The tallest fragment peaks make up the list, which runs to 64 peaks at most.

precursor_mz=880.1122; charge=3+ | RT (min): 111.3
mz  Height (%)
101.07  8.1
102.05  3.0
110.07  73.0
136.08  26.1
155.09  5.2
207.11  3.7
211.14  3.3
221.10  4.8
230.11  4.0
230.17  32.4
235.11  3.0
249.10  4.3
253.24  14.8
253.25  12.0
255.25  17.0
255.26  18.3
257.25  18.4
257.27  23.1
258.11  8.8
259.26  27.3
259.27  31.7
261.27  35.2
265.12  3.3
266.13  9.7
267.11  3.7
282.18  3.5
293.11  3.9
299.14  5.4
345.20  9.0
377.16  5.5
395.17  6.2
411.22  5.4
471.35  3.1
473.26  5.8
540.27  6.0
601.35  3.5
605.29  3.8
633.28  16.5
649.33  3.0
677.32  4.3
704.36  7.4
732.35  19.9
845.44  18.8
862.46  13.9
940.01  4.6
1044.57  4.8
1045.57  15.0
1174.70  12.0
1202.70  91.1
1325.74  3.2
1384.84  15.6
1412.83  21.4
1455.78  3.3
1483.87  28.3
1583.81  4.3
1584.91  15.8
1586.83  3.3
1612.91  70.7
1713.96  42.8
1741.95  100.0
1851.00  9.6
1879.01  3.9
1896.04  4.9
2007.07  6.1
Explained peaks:
b1+ +[TMT6plex]-D: 345.20
b2+ +Q: 473.26
b3+ +C[Carbamidomethyl]: 633.28
b4+ +V: 732.35
b5+ +L: 845.44
b6+ +K[TMT6plex]: 1202.70
b8+ +PL: 1412.83
b9+ +A: 1483.87
b10+ +E: 1612.91
b11+ +E: 1741.95
b12+ +H: 1879.01
b12++: 940.01
b13+ +Q: 2007.07
a3+: 605.29
a4+: 704.36
a6+: 1174.70
a8+: 1384.84
a10+: 1584.91
a11+: 1713.96
internal YA-CO: 207.11
internal PL: 211.14
internal QE-CO: 230.11
internal YA: 235.11
internal EH-H2O: 249.10
internal QE: 258.11
internal EY-CO: 265.12
internal HQ: 266.13
internal EH: 267.11
internal PLA: 282.18
internal EY: 293.11
internal EHQ-H2O: 377.16
internal EHQ: 395.17
internal PLAE: 411.22
internal LK[TMT6plex]: 471.35
internal PLAEE: 540.27
internal PLAEEH: 677.32
immonium Q: 101.07
immonium E: 102.05
immonium H: 110.07
immonium Y: 136.08
tag ion: 230.17
Best hit: [TMT6plex]-DQC[Carbamidomethyl]VLK[TMT6plex]PLAEEHQEYYAS (99%)
Modifications: a TMT 6/10/11-plex tag on the N-terminus, carbamidomethylation on C3 and a TMT 6/10/11-plex tag on K6; Calculated monoisotopic mass: 2637.3150 Da; Precursor error: -0.1 ppm; Backbone bonds with an ion: 12 of 17; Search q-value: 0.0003; Protein: Large ribosomal subunit protein uL15m (MGAL_10B033426, A0A8B6GCM0); Observed mass: 2637.315 Da; Order not fixed by the main ion series: P7-L8, E14-S18

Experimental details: Sample from Mytilus galloprovincialis. The sample: material: oocytes; multiplexed conditions: seawater control, DMSO 1.5 M, ethylene glycol 1.5 M, each cryoprotectant with flash freezing or monitored slow freezing; fraction: 3. Digestion of the proteins employed trypsin. MS instrument: LTQ Orbitrap Elite.